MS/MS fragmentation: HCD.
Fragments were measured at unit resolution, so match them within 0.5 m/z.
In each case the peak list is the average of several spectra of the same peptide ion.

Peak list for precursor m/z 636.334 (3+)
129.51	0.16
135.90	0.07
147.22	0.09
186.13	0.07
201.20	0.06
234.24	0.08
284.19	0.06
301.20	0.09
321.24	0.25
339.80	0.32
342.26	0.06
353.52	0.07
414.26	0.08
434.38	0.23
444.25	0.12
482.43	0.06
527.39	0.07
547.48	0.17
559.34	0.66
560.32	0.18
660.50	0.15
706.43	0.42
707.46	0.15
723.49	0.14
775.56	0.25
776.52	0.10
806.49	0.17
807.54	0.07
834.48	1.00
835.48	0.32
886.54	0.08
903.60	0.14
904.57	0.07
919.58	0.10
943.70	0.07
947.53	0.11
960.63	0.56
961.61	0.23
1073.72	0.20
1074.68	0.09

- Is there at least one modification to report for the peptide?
  Negative.

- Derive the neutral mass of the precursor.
  Applying (m/z − 1.00728) × 3 yields 1905.980 Da.

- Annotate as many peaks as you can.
  147.22 = y1 | 234.24 = y2 | 321.24 = y3 | 434.38 = y4 | 547.48 = y5 | 660.50 = y6 | 775.56 = y7 | 960.63 = y9 | 1073.72 = y10 | 444.25 = b4 | 559.34 = b5 | 706.43 = b6 | 834.48 = b7 | 947.53 = b8 | 886.54 = y8-NH3 | 723.49 = y13-H2O²⁺ | 301.20 = a3 | 806.49 = a7 | 919.58 = a8 | 903.60 = y8 or y16²⁺ | 560.32 = b5+i | 707.46 = b6+i | 776.52 = y7+i | 835.48 = b7+i | 961.61 = y9+i | 1074.68 = y10+i

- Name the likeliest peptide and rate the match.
  TRADDFQIGQDLLLSSK
Certainty: firm
Competing matches: -

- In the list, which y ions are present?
  y1, y2, y3, y4, y5, y6, y7, y9 and y10.

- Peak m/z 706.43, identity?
  m/z 706.43: b6, the first 6 residues (TRADDF), charge 1+.

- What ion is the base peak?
  The annotation at m/z 834.48 is b7, which stands for the first 7 residues (TRADDFQ), charge 1+.